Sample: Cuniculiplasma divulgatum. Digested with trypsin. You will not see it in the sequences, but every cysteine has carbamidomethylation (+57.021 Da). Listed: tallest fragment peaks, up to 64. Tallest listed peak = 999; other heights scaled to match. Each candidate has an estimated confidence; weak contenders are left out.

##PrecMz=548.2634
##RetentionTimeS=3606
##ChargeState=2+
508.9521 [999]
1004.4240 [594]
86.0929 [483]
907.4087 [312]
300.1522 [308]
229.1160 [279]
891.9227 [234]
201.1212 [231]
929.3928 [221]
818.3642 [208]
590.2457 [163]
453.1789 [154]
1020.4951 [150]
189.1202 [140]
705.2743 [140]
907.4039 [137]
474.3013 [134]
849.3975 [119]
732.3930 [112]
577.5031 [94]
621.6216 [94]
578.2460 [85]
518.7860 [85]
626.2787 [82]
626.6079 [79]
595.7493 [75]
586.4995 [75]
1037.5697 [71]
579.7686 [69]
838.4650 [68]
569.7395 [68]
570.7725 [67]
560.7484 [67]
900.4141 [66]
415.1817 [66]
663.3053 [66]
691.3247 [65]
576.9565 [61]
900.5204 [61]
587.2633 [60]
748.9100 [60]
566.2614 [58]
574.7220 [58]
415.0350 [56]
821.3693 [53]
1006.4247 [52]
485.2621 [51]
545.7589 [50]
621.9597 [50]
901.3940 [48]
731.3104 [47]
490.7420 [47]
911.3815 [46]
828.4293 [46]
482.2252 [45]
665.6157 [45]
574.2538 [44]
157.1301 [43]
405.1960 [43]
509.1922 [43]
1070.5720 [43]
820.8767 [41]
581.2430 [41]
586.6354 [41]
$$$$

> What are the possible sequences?
IDALDYSELG, 98%

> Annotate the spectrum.
- 86.0929: Imm-L/I
- 189.1202: y2
- 201.1212: a2
- 229.1160: b2
- 300.1522: b3
- 405.1960: y4
- 691.3247: b6
- 849.3975: y8-H2O
- 907.4039: b8
- 1020.4951: b9

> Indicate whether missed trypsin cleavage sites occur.
Zero missed sites.

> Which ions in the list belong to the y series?
y2 and y4.

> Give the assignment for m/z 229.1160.
That's b2 at m/z 229.1160, in other words the first 2 residues (ID), charge 1+.